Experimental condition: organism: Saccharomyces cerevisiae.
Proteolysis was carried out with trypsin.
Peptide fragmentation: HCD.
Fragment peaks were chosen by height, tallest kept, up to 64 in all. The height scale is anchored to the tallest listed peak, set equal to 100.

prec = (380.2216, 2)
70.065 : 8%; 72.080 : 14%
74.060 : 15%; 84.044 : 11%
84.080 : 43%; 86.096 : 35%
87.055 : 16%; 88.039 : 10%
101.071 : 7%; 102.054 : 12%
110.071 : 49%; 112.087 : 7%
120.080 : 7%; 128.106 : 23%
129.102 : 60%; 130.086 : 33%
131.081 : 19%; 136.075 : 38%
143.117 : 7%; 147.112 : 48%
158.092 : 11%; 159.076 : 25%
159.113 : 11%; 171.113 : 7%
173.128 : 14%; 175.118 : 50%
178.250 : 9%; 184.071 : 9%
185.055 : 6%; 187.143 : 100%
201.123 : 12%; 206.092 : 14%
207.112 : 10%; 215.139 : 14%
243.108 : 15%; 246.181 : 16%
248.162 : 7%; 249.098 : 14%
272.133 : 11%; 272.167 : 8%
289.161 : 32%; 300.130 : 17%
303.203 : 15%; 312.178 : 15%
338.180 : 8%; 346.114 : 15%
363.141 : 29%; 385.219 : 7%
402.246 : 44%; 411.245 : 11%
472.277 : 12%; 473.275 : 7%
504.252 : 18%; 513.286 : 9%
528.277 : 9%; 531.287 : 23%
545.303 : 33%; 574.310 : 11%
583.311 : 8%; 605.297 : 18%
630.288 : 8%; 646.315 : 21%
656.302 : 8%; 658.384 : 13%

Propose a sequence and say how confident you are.
TLNQGVK
Probability: 0.95

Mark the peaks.
imm. V = 72.080; a1 = 74.060; imm. Q-NH3 = 84.044; imm. K-NH3 = 84.080; imm. L/I = 86.096; imm. N = 87.055; imm. Q = 101.071; y1-H2O = 129.102; y1-NH3 = 130.086; y1 = 147.112; a2 = 187.143; b2 = 215.139; y2 = 246.181; int(NQG) = 300.130; y3 = 303.203; y5-NH3 = 528.277; y5 = 545.303; y6 = 658.384

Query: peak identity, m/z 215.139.
The peak at m/z 215.139 is assigned to b2, which represents the first 2 residues (TL), charge 1+.

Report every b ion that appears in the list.
b2.